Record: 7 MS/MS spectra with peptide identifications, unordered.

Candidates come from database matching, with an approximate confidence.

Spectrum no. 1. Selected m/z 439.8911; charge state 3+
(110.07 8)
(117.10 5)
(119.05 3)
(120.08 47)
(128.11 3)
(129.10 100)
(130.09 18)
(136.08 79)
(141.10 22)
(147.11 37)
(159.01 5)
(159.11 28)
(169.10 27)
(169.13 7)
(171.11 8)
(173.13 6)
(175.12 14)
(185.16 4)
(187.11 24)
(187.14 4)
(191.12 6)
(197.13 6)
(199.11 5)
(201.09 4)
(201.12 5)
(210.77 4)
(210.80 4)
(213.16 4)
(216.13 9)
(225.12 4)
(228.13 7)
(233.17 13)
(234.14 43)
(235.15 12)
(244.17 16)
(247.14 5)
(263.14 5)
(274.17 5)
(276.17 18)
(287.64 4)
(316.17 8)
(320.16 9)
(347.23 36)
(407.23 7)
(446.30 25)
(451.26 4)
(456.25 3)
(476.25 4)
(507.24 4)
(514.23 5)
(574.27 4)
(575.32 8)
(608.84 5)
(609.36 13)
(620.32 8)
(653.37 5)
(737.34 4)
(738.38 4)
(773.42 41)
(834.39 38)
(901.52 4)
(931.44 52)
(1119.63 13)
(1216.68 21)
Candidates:
  VSVTPPYHFDR	99%
Calculated monoisotopic mass: 1316.6513 Da
Share of listed intensity explained: 34%
Species: Bacillus subtilis
Peak labels: immonium Y 136.08, y_7 931.44, immonium F 120.08, y_6 834.39, a_2 159.11, b_2-18 169.10, b_2 187.11, y_1 175.12, immonium H 110.07, y_4^2 287.64, y_4 574.27, y_5 737.34

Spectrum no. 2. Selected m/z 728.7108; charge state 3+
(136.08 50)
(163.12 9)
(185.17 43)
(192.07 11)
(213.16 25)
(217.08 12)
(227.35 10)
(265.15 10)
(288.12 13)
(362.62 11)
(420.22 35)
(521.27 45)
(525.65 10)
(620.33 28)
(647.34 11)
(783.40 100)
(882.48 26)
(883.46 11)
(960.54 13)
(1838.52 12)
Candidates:
  IVSEAFLIGENEVYVTGTSR	90%
Calculated monoisotopic mass: 2183.1110 Da
Share of listed intensity explained: 80%
Species: Bacillus subtilis
Peak labels: y_7 783.40, immonium Y 136.08, y_5 521.27, a_2 185.17, y_4 420.22, y_6 620.33, y_8 882.48, b_2 213.16, internal-SEA 288.12, internal-SE 217.08, b_6 647.34

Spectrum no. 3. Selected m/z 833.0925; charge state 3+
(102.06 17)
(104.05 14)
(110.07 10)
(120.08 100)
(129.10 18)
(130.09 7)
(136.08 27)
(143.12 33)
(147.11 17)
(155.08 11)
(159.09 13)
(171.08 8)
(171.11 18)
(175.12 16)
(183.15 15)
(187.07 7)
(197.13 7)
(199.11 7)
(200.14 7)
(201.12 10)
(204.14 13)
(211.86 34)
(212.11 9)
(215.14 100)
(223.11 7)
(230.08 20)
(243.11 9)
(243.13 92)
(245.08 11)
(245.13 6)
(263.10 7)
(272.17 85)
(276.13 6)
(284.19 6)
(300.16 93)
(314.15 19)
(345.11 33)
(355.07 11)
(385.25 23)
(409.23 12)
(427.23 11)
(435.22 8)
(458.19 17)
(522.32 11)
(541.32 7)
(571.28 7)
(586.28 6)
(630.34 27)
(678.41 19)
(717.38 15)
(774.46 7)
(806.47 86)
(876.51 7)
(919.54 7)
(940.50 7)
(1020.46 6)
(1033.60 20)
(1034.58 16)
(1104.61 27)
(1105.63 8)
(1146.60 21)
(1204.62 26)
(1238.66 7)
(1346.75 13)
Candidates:
  LEGISYDEMLELANLGAGVLHPR	90%
Calculated monoisotopic mass: 2496.2683 Da
Share of listed intensity explained: 55%
Species: Bacillus subtilis
Peak labels: a_2 215.14, b_3 300.16, b_2 243.13, y_8 806.47, y_2 272.17, internal-GI-28 143.12, y_11 1104.61, immonium Y 136.08, y_10 1033.60, y_6 678.41, internal-GI 171.11, immonium E 102.06, y_1 175.12, immonium M 104.05, y_13 1346.75, y_3 409.23, internal-DE 245.08, y_4 522.32, immonium H 110.07, internal-IS 201.12, internal-EG 187.07, y_9 919.54, internal-ML 245.13

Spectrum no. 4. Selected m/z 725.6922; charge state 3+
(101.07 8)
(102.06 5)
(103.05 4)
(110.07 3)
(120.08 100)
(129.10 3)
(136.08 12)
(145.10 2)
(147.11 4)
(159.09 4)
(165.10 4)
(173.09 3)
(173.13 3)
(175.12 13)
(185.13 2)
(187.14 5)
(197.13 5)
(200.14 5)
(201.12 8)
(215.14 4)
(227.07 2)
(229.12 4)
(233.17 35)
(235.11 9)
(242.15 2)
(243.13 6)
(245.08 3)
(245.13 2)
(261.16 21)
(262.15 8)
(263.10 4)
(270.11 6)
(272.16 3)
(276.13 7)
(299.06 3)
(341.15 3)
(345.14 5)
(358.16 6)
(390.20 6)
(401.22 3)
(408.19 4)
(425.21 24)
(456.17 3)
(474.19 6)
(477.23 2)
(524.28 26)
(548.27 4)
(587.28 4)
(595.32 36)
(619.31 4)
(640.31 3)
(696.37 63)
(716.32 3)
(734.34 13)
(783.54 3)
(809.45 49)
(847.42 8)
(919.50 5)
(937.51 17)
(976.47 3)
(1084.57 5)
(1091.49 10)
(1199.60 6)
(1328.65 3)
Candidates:
  FLESAADIEDFQLTAVYSR	99%
Calculated monoisotopic mass: 2174.0532 Da
Share of listed intensity explained: 90%
Species: Bacillus subtilis
Peak labels: immonium F 120.08, y_6 696.37, y_7 809.45, y_5 595.32, a_2 233.17, y_4 524.28, y_3 425.21, b_2 261.16, y_8 937.51, b_7 734.34, y_1 175.12, immonium Y 136.08, b_10 1091.49, internal-DF-28 235.11, immonium Q 101.07, b_8 847.42, internal-DI-28 201.12, y_2 262.15, internal-FQ 276.13, y_10 1199.60, internal-LE 243.13, b_3 390.20, internal-DIE 358.16, immonium E 102.06, internal-LT-18 197.13, internal-LT-28 187.14, y_9 1084.57, y_8-18 919.50, internal-SAAD 345.14, internal-LT 215.14, b_5 548.27, internal-DI 229.12, y_3-17 408.19, b_6 619.31, internal-DF 263.10, internal-ED 245.08, internal-TA 173.09, internal-TAV 272.16, b_7-18 716.32, y_11 1328.65, b_9 976.47, internal-ED-18 227.07, internal-QL 242.15, y_2-17 245.13, internal-TA-28 145.10, b_4 477.23

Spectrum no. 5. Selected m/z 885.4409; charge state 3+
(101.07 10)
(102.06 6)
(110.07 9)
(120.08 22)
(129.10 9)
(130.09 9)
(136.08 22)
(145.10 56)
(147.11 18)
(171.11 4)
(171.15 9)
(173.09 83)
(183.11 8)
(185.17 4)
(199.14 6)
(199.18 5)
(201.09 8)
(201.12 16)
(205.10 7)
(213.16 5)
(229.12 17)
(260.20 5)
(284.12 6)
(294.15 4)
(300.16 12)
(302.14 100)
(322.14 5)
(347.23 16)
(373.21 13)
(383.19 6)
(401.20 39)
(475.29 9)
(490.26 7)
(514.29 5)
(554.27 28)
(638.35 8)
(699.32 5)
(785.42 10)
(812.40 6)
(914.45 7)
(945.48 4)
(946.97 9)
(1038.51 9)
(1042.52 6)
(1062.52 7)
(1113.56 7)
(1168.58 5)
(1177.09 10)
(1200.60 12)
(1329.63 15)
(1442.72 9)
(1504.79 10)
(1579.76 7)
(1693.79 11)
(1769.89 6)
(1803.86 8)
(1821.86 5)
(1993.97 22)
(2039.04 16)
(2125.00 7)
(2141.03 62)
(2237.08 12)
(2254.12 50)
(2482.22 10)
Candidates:
  TAEVIFTAQNHLESAQEFYQSIK	99%
Calculated monoisotopic mass: 2653.3024 Da
Share of listed intensity explained: 84%
Species: Bacillus subtilis
Peak labels: b_3 302.14, b_2 173.09, y_18 2141.03, a_2 145.10, y_19 2254.12, b_4 401.20, immonium F 120.08, y_17 1993.97, immonium Y 136.08, y_1 147.11, internal-EV 229.12, y_3 347.23, internal-SI 201.12, y_11 1329.63, a_4 373.21, internal-AEV 300.16, y_19-17 2237.08, y_10 1200.60, immonium Q 101.07, y_21 2482.22, y_20^2 1177.09, y_6 785.42, y_16^2 946.97, y_1-17 130.09, y_12 1442.72, y_4 475.29, y_1-18 129.10, immonium H 110.07, internal-AE 201.09, y_5 638.35, internal-SI-18 183.11, y_15-18 1803.86, y_13 1579.76, y_18-17^2 1062.52, y_9 1113.56, y_7 914.45, immonium E 102.06, b_4-18 383.19, b_3-18 284.12, y_8 1042.52, y_20-17^2 1168.58, y_15 1821.86, y_2 260.20, b_5 514.29, internal-VI 213.16, internal-VI-28 185.17

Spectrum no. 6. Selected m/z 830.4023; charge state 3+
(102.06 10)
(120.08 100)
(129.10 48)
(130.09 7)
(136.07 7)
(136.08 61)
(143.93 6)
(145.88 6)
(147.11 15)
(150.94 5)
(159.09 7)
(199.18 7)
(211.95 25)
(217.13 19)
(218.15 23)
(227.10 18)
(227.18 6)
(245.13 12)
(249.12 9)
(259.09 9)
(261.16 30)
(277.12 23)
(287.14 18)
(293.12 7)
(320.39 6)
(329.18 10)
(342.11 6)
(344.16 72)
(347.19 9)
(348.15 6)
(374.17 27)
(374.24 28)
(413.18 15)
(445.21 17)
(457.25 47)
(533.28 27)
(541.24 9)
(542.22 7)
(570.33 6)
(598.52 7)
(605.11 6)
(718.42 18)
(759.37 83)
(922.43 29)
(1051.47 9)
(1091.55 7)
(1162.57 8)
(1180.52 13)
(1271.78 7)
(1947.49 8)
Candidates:
  LKYELAPFEAFEEYPEWEAK	90%
Calculated monoisotopic mass: 2488.1838 Da
Share of listed intensity explained: 66%
Species: Bacillus subtilis
Peak labels: immonium F 120.08, y_6 759.37, immonium Y 136.08, y_1-18 129.10, y_7 922.43, internal-PFE 374.17, y_4 533.28, y_2 218.15, internal-FE 277.12, internal-PF-28 217.13, internal-PE 227.10, b_6 718.42, internal-APFE 445.21, y_1 147.11, internal-PEW 413.18, y_9 1180.52, internal-PF 245.13, immonium E 102.06, y_3-18 329.18, internal-EE 259.09, y_3 347.19, y_8 1051.47, internal-FE-28 249.12, internal-PEWE 542.22, y_1-17 130.09, internal-YE 293.12, immonium W 159.09

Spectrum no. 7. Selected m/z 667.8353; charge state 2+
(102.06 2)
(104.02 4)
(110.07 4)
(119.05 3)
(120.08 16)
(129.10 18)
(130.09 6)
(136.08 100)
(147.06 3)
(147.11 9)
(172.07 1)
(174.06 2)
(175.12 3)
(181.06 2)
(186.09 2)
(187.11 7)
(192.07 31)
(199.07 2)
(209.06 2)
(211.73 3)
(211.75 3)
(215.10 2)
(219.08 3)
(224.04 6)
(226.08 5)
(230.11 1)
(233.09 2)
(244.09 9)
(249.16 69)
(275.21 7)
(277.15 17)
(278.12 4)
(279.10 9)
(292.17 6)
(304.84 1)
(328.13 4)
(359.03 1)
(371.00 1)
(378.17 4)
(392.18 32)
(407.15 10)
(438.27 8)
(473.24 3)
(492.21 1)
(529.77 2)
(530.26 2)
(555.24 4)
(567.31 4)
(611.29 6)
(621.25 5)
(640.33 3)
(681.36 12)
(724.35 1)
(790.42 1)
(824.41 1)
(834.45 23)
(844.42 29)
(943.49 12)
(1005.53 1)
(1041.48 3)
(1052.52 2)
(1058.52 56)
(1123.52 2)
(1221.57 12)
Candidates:
  LYDVYNEYKK	99%
Calculated monoisotopic mass: 1333.6554 Da
Share of listed intensity explained: 76%
Species: Bacillus subtilis
Peak labels: immonium Y 136.08, a_2 249.16, y_8 1058.52, b_3 392.18, y_6 844.42, y_1-18 129.10, b_2 277.15, y_5 681.36, y_7 943.49, y_9 1221.57, internal-YNE 407.15, internal-NE 244.09, internal-YD 279.10, y_1 147.11, y_3 438.27, y_2 275.21, internal-DV-28 187.11, internal-YK 292.17, y_1-17 130.09, y_9^2 611.29, internal-NE-18 226.08, internal-YN 278.12, y_4 567.31, internal-YDV 378.17, y_8-17 1041.48, b_4-18 473.24, immonium E 102.06, y_8^2 529.77, internal-DV 215.10, internal-DVYN 492.21

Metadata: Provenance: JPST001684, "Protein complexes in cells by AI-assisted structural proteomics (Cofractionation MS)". The sample under study is from Bacillus subtilis subsp. subtilis str. 168. Peptides were generated by digestion with trypsin. Spectra from Q Exactive.